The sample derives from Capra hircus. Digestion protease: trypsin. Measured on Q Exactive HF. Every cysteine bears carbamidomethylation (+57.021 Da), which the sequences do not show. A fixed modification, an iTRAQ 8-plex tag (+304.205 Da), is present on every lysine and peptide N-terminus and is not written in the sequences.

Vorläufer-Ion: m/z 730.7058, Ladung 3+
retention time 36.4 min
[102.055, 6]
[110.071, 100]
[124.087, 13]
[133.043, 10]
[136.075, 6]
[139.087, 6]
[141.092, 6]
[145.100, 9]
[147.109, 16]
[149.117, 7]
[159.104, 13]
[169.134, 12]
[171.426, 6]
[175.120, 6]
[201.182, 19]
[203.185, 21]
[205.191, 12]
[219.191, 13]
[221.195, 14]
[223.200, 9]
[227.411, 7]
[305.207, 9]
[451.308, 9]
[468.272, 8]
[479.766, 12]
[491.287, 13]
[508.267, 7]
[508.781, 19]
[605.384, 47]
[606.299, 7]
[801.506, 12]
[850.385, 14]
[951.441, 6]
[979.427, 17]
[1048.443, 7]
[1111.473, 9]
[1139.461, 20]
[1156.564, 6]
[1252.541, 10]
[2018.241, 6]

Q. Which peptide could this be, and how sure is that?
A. WDEDECIHPVPGK
Estimated confidence: confident, 99%

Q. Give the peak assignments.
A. 102.055 E immonium; 110.071 H immonium; 133.043 C(cam) immonium; 491.287 b1; 605.384 y3; 801.506 y5; 850.385 b4; 979.427 b5; 1139.461 b6; 1252.541 b7

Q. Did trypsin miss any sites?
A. None.

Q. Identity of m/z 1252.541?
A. The peak at m/z 1252.541 is assigned to b7, which represents the first 7 residues (WDEDECI), charge 1+.